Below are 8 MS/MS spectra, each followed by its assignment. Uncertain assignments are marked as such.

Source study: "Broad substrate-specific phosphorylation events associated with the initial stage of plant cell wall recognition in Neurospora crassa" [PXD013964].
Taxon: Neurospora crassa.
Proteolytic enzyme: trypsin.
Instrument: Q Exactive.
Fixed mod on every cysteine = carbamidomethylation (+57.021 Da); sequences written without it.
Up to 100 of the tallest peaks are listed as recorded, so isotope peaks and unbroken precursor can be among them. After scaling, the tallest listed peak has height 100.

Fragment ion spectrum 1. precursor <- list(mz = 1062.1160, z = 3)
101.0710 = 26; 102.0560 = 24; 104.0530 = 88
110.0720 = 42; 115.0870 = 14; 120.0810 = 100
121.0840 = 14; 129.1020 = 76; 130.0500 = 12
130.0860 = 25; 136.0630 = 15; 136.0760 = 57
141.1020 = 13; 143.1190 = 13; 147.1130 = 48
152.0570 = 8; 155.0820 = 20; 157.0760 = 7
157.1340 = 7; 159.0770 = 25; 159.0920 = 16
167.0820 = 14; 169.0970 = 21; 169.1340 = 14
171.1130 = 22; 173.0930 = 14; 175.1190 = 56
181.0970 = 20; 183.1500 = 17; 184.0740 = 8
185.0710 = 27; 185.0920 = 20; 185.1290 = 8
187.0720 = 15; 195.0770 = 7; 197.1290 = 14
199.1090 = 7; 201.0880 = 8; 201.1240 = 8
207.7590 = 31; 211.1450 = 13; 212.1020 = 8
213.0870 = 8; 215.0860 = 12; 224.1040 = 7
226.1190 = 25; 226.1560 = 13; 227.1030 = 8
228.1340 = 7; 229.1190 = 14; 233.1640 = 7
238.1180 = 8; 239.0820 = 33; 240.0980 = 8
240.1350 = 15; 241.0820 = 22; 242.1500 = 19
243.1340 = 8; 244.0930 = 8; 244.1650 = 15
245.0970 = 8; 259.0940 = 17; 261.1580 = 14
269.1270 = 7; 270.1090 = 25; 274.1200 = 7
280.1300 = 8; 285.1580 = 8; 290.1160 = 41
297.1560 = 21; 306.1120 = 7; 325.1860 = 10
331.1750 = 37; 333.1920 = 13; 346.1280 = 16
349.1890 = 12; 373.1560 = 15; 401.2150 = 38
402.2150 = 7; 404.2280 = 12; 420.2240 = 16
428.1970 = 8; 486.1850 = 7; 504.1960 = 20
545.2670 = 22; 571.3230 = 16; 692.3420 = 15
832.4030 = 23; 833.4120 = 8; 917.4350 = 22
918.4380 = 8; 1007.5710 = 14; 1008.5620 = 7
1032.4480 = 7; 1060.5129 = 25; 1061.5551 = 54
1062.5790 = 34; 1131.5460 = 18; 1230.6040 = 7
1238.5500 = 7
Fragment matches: [(175.1190, "y1"), (401.2150, "y3"), (545.2670, "y5"), (692.3420, "y6"), (832.4030, "b8"), (1060.5129, "b10"), (1131.5460, "b11"), (1230.6040, "b12"), (1238.5500, "y12-H3PO4"), (244.0930, "int. GEG"), (102.0560, "imm. E"), (104.0530, "imm. M"), (120.0810, "imm. F"), (121.0840, "imm. F 13C"), (402.2150, "y3 13C"), (833.4120, "b8 13C")]
Top candidate: RALSGESMLDAVEGEDGEGFS(ph)GSEFGSPER selected as M+2
Match probability: 50%
Not ruled out: RALSGESMLDAVEGEDGEGFSGS(ph)EFGSPER selected as M+2 (40%)
Organism: Neurospora crassa; Precursor neutral mass: 3183.326 Da (M+2 peak)

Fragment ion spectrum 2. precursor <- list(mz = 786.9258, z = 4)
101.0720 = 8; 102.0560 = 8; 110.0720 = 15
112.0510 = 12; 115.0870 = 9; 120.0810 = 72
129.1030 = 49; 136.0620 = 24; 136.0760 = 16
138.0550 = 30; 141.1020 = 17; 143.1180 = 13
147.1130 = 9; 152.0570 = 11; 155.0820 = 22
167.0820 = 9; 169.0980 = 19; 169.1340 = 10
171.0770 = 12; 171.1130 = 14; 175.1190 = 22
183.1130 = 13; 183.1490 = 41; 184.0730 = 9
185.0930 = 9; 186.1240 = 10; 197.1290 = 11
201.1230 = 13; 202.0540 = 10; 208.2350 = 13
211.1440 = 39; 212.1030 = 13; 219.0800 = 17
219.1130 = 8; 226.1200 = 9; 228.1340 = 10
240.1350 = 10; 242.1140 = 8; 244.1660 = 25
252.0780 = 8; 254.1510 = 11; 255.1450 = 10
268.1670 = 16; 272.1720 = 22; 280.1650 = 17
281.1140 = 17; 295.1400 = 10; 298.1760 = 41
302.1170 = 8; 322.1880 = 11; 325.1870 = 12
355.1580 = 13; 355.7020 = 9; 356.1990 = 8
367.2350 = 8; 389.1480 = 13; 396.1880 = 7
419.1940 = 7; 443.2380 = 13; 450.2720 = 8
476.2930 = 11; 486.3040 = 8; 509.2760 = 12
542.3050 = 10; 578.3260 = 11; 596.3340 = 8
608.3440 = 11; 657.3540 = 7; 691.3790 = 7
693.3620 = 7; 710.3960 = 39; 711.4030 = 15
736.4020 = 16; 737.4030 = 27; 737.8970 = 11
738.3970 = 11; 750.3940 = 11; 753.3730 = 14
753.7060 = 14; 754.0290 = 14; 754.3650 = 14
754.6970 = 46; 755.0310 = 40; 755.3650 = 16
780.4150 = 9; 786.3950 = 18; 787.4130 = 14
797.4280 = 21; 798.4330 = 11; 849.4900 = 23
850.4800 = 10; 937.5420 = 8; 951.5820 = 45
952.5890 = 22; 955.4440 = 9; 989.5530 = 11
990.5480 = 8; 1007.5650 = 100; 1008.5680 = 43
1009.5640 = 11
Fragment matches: [(175.1190, "y1"), (272.1720, "y2"), (443.2380, "y4"), (542.3050, "y5"), (710.3960, "y7"), (355.7020, "y7^2"), (797.4280, "y8"), (1007.5650, "y10"), (171.1130, "b2"), (255.1450, "y2-NH3"), (989.5530, "y10-H2O"), (254.1510, "b3-H2O"), (578.3260, "b6-H2O"), (736.4020, "b8-H2O"), (849.4900, "b9-H2O"), (143.1180, "a2"), (244.1660, "a3"), (228.1340, "int. AVG"), (242.1140, "int. PGS"), (268.1670, "int. PGI"), (280.1650, "int. PLS-H2O"), (298.1760, "int. PLS"), (325.1870, "int. PNI"), (367.2350, "int. PGIV"), (396.1880, "int. PGSPG"), (509.2760, "int. PGSPGI"), (711.4030, "y7 13C"), (737.4030, "b8-H2O 13C"), (798.4330, "y8 13C"), (990.5480, "y10-H2O 13C"), (1008.5680, "y10 13C"), (1009.5640, "y10 13C2")]
Top candidate: VATPNISALPLS(ph)PGSPGIVTAIPLSPAVGNPR selected as M+1
Match probability: 30%
Not ruled out: VAT(ph)PNISALPLSPGSPGIVTAIPLSPAVGNPR selected as M+1 (25%); VATPNISALPLSPGS(ph)PGIVTAIPLSPAVGNPR selected as M+1 (20%); VATPNIS(ph)ALPLSPGSPGIVTAIPLSPAVGNPR selected as M+1 (15%)
Organism: Neurospora crassa; Precursor neutral mass: 3143.674 Da (M+1 peak)

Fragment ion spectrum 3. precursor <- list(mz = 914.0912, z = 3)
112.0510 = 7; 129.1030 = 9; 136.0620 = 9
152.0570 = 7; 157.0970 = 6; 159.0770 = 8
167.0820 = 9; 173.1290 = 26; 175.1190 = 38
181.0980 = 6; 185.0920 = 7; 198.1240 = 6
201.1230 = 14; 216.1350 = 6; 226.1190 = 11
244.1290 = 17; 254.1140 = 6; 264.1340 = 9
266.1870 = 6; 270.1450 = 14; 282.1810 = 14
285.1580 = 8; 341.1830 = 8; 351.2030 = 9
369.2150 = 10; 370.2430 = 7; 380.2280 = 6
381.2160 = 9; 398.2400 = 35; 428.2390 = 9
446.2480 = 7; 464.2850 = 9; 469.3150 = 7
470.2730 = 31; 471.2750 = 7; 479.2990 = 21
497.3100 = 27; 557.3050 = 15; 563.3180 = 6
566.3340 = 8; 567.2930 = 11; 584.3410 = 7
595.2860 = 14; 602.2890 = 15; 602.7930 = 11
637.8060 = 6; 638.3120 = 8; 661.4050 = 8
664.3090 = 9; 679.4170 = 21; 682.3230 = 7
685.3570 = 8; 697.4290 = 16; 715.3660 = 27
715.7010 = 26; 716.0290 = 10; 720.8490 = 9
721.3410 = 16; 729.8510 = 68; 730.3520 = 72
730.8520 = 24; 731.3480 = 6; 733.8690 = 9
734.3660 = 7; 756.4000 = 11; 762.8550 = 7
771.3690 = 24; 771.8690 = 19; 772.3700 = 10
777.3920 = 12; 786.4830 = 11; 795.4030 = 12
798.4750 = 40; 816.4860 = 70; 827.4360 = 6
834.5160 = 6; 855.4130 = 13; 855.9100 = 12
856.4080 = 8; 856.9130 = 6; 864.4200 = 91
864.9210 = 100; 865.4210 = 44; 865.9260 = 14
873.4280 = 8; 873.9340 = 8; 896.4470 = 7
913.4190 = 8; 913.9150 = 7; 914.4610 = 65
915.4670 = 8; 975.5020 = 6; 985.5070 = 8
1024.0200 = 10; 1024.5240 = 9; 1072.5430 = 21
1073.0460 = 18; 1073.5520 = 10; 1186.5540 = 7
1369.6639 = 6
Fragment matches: [(175.1190, "y1"), (470.2730, "y4"), (557.3050, "y5"), (685.3570, "y6"), (756.4000, "y7"), (827.4360, "y8"), (985.5070, "y10"), (1369.6639, "y14"), (733.8690, "y15^2"), (201.1230, "b2"), (270.1450, "b3-H2O"), (341.1830, "b4-H2O"), (173.1290, "a2"), (913.4190, "precursor^3"), (471.2750, "y4 13C"), (734.3660, "y15^2 13C")]
Top candidate: SISAAS(ph)AESSTISPPASEASAAQSPPTR selected as M+2
Match probability: 35%
Not ruled out: SIS(ph)AASAESSTISPPASEASAAQSPPTR selected as M+2 (20%); SISAASAESSTIS(ph)PPASEASAAQSPPTR selected as M+2 (10%); SISAASAES(ph)STISPPASEASAAQSPPTR selected as M+2 (10%)
Precursor neutral mass: 2739.252 Da (M+2 peak)

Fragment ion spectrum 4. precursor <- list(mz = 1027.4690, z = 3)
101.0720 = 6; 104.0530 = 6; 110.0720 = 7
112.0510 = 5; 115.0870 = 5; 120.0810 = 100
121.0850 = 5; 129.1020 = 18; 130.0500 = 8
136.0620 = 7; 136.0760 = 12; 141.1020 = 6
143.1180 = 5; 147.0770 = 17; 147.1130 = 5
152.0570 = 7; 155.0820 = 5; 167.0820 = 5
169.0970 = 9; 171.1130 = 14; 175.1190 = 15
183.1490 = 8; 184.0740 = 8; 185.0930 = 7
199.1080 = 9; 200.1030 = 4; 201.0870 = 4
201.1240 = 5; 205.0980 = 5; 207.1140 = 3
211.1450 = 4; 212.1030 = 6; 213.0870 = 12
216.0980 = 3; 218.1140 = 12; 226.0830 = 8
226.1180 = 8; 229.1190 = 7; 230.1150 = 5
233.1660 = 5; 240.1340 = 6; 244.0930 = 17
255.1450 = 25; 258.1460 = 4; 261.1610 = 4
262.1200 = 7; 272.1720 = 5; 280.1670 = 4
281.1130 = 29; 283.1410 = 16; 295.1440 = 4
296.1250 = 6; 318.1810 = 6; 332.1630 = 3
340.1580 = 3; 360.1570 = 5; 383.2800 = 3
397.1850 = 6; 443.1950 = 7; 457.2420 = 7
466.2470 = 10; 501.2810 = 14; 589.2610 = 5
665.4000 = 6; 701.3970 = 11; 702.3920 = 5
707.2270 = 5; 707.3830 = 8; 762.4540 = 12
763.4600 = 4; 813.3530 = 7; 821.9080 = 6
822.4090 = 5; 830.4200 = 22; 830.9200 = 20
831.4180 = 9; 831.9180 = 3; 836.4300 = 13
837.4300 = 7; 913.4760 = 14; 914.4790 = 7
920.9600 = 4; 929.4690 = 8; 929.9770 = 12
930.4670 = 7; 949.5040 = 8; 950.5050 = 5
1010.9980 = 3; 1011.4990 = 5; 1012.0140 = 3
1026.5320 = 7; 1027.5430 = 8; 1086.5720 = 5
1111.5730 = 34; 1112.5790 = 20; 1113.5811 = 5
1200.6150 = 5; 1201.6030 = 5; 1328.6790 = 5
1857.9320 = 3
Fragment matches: [(175.1190, "y1"), (466.2470, "y4"), (707.3830, "y6"), (836.4300, "y7"), (949.5040, "y8"), (1086.5720, "y9"), (1200.6150, "y10"), (1328.6790, "y11"), (830.4200, "y14^2"), (1857.9320, "y16"), (929.4690, "y16^2"), (1010.9980, "y17^2"), (821.9080, "y14-NH3^2"), (920.9600, "y16-NH3^2"), (184.0740, "b2-H3PO4"), (283.1410, "b3-H3PO4"), (340.1580, "b4-H3PO4"), (397.1850, "b5-H3PO4"), (813.3530, "b9-H3PO4"), (240.1340, "int. LGS-H2O"), (258.1460, "int. LGS"), (332.1630, "int. PSF"), (101.0720, "imm. Q"), (110.0720, "imm. H"), (120.0810, "imm. F"), (136.0760, "imm. Y"), (121.0850, "imm. F 13C"), (822.4090, "y14-NH3^2 13C"), (830.9200, "y14^2 13C"), (831.4180, "y14^2 13C2"), (831.9180, "y14^2 13C3"), (837.4300, "y7 13C"), (929.9770, "y16^2 13C"), (950.5050, "y8 13C"), (1011.4990, "y17^2 13C")]
Top candidate: NS(ph)VGGNTNSFYPTPSFQNHIEQLGSFR selected as M+2
Match probability: 80%
Not ruled out: NSVGGNTNS(ph)FYPTPSFQNHIEQLGSFR selected as M+2 (5%); NSVGGNT(ph)NSFYPTPSFQNHIEQLGSFR selected as M+2 (5%)
Organism: Neurospora crassa; Precursor neutral mass: 3079.385 Da (M+2 peak)

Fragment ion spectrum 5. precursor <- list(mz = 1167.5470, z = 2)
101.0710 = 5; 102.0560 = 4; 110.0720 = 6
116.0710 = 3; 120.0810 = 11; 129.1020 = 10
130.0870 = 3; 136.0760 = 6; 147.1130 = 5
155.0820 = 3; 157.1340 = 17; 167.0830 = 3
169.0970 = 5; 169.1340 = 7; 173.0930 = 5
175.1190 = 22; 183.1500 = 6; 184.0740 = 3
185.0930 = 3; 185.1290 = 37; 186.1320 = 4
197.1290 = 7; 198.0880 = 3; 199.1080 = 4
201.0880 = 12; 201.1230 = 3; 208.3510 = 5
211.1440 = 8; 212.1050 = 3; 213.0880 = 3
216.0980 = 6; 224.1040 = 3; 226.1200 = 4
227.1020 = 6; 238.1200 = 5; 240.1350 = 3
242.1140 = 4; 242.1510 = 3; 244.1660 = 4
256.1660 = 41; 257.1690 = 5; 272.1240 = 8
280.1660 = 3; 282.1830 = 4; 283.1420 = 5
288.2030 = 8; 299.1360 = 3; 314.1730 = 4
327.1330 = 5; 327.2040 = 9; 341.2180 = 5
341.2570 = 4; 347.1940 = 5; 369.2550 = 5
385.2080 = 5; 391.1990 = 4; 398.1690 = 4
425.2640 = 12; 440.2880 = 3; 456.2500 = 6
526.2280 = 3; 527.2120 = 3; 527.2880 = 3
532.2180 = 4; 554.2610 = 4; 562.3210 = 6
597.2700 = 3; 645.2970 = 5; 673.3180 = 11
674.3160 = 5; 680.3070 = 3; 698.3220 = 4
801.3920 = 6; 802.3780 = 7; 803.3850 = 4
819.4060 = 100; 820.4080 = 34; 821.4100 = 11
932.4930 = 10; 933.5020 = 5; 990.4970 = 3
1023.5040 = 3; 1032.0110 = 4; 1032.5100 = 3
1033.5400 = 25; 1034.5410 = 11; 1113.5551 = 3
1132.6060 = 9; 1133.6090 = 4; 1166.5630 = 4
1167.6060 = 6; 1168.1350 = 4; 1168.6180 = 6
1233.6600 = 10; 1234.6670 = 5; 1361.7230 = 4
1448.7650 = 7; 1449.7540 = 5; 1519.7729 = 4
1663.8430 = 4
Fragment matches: [(175.1190, "y1"), (288.2030, "y2"), (425.2640, "y3"), (562.3210, "y4"), (819.4060, "y6"), (932.4930, "y7"), (1033.5400, "y8"), (1132.6060, "y9"), (1233.6600, "y10"), (1361.7230, "y11"), (1448.7650, "y12"), (1519.7729, "y13"), (1663.8430, "y15"), (990.4970, "y19^2"), (173.0930, "b2"), (802.3780, "y6-NH3"), (1032.0110, "y20-H3PO4^2"), (155.0820, "b2-H2O"), (198.0880, "int. GTG-H2O"), (216.0980, "int. GTG"), (645.2970, "int. PCHHI"), (101.0710, "imm. Q"), (110.0720, "imm. H"), (803.3850, "y6-NH3 13C"), (820.4080, "y6 13C"), (821.4100, "y6 13C2"), (933.5020, "y7 13C"), (1032.5100, "y20-H3PO4^2 13C"), (1034.5410, "y8 13C"), (1133.6090, "y9 13C"), (1234.6670, "y10 13C")]
Top candidate: ATT(ph)GTGTGSASQTVTIPCHHIR selected as M+1
Match probability: 85%
Not ruled out: ATTGT(ph)GTGSASQTVTIPCHHIR selected as M+1 (5%); ATTGTGT(ph)GSASQTVTIPCHHIR selected as M+1 (5%)
Organism: Neurospora crassa; Precursor neutral mass: 2333.079 Da (M+1 peak)

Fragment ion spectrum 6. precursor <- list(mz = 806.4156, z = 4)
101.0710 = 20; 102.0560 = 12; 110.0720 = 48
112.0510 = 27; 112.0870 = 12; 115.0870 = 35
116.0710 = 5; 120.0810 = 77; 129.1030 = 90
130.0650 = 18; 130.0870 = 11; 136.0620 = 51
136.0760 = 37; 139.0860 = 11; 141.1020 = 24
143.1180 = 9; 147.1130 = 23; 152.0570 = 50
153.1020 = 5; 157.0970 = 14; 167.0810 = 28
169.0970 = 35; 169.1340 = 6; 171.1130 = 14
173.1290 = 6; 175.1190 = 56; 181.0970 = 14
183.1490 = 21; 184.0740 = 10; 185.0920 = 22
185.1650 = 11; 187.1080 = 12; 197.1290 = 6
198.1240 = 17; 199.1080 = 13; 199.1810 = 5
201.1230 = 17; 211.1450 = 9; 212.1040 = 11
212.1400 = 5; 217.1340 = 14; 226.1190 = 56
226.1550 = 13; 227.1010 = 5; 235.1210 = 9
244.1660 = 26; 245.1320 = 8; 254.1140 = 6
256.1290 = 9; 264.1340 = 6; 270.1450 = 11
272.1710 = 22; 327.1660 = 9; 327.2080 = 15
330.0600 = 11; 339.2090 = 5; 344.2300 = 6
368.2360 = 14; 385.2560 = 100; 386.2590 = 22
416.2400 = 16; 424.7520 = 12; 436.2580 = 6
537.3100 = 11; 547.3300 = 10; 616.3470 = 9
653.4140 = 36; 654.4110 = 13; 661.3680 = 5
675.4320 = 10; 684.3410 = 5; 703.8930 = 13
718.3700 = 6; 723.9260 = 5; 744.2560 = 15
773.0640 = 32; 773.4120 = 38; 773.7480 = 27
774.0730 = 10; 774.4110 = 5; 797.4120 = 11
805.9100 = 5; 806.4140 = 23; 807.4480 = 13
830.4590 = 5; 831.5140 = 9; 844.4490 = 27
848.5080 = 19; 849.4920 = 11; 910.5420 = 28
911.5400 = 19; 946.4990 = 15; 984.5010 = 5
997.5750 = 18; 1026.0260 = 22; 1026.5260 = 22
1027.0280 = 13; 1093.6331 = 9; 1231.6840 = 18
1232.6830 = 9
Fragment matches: [(175.1190, "y1"), (385.2560, "y3"), (910.5420, "y8"), (997.5750, "y9"), (1231.6840, "y11"), (616.3470, "y11^2"), (797.4120, "y15^2"), (1026.0260, "y20^2"), (344.2300, "b3"), (198.1240, "b2-H2O"), (199.1080, "b2-NH3"), (327.2080, "b3-NH3"), (848.5080, "b8-H3PO4"), (424.7520, "b8-H3PO4^2"), (537.3100, "b10-H3PO4^2"), (270.1450, "int. PAT"), (436.2580, "int. PPLQ"), (661.3680, "int. PPLQPQ"), (101.0710, "imm. Q"), (110.0720, "imm. H"), (112.0870, "imm. R-NH3"), (386.2590, "y3 13C"), (911.5400, "y8 13C"), (1026.5260, "y20^2 13C"), (1027.0280, "y20^2 13C2"), (1232.6830, "y11 13C")]
Top candidate: KSKS(ph)PPLQPQPATSTSTSSPHSPTVIDPIR selected as M+1
Match probability: 90%
Not ruled out: n/a
Organism: Neurospora crassa; Precursor neutral mass: 3221.633 Da (M+1 peak)

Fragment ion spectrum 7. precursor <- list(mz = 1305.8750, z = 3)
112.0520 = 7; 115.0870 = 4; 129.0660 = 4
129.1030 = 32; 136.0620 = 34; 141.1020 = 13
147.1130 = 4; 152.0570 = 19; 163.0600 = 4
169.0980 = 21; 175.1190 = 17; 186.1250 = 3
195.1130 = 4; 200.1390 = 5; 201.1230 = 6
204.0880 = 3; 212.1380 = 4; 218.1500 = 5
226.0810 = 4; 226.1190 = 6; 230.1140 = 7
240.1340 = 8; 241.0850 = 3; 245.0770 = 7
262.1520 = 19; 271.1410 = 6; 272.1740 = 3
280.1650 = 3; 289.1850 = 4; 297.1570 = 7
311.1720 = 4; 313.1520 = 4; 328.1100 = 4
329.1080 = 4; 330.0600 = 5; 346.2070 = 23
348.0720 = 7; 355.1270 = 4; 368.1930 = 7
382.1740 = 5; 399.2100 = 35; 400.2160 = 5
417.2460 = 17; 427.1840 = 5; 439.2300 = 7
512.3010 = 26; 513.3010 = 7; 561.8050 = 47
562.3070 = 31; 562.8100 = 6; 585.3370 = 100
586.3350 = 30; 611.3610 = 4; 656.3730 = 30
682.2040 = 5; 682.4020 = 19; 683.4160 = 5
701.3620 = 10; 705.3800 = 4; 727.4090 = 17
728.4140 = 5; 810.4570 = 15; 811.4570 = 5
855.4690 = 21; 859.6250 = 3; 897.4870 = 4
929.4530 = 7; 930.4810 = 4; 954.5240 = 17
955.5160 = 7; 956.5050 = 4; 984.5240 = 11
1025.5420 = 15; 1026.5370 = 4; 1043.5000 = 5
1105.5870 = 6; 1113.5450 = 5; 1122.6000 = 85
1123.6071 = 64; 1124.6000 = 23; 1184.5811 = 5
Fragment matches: [(147.1130, "y1"), (218.1500, "y2"), (289.1850, "y3"), (346.2070, "y4"), (417.2460, "y5"), (585.3370, "y7"), (656.3730, "y8"), (727.4090, "y9"), (855.4690, "y11"), (984.5240, "y12"), (1113.5450, "y13"), (1184.5811, "y14"), (201.1230, "b2"), (129.1030, "y1-H2O"), (200.1390, "y2-H2O"), (240.1340, "int. APA"), (271.1410, "int. GAAA"), (297.1570, "int. PAAG"), (311.1720, "int. APAA"), (368.1930, "int. PAAGA"), (439.2300, "int. PAAGAA"), (586.3350, "y7 13C"), (728.4140, "y9 13C")]
Top candidate: LSVDETKPAPAAANGNDS(ph)DAES(ph)GDEEAEEGAAAPAAGAAK selected as M+1
Match probability: 30%
Not ruled out: LSVDET(ph)KPAPAAANGNDSDAES(ph)GDEEAEEGAAAPAAGAAK selected as M+1 (20%); LSVDET(ph)KPAPAAANGNDS(ph)DAESGDEEAEEGAAAPAAGAAK selected as M+1 (15%); LSVDET(ph)KPAPAAAN(deam)GNDS(ph)DAESGDEEAEEGAAAPAAGAAK (10%)
Precursor neutral mass: 3914.603 Da (M+1 peak)

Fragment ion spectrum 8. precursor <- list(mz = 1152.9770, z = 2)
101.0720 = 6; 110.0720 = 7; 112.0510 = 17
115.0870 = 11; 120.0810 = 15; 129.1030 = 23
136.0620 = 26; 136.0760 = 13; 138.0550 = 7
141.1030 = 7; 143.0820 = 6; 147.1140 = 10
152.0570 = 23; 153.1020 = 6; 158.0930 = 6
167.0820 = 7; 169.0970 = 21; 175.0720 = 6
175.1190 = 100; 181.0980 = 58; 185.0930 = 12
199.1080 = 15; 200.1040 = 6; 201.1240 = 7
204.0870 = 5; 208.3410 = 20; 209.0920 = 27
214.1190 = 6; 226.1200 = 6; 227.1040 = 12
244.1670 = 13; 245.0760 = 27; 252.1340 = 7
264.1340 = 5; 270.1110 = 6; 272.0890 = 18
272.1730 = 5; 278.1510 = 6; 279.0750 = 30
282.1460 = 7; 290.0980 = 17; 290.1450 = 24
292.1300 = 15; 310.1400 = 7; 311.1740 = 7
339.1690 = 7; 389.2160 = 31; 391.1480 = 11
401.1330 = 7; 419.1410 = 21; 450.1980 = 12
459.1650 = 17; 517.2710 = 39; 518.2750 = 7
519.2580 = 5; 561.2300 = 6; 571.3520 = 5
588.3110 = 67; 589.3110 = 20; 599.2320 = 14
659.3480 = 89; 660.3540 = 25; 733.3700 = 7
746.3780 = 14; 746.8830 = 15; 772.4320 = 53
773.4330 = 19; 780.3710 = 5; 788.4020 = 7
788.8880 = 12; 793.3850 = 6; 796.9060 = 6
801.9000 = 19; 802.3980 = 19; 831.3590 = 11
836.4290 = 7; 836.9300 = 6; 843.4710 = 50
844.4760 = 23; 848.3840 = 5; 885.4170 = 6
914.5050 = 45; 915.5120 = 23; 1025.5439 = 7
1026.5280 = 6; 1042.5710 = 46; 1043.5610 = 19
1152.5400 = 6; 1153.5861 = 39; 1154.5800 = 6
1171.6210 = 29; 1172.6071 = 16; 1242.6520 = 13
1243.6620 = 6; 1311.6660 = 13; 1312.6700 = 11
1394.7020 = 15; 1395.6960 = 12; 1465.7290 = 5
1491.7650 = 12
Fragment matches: [(175.1190, "y1"), (290.1450, "y2"), (389.2160, "y3"), (517.2710, "y4"), (588.3110, "y5"), (659.3480, "y6"), (772.4320, "y7"), (843.4710, "y8"), (914.5050, "y9"), (1042.5710, "y10"), (1171.6210, "y11"), (1242.6520, "y12"), (175.0720, "b2"), (290.0980, "b3"), (419.1410, "b4"), (158.0930, "y1-NH3"), (1025.5439, "y10-NH3"), (1311.6660, "y13-H3PO4"), (272.0890, "b3-H2O"), (401.1330, "b4-H2O"), (599.2320, "b6-H3PO4"), (391.1480, "a4"), (115.0870, "int. AA-CO"), (143.0820, "int. AA"), (181.0980, "int. PT-H2O"), (199.1080, "int. PT"), (200.1040, "int. QA"), (209.0920, "int. EP-H2O"), (227.1040, "int. EP"), (245.0760, "int. DE"), (279.0750, "int. PT(ph)"), (101.0720, "imm. Q"), (518.2750, "y4 13C"), (589.3110, "y5 13C"), (660.3540, "y6 13C"), (773.4330, "y7 13C"), (844.4760, "y8 13C"), (915.5120, "y9 13C"), (1243.6620, "y12 13C"), (1312.6700, "y13-H3PO4 13C")]
Top candidate: SSDEPT(ph)PTS(ph)AEQAALAAQVDR selected as M+1
Match probability: 95%
Not ruled out: n/a
Organism: Neurospora crassa; Precursor neutral mass: 2303.939 Da (M+1 peak)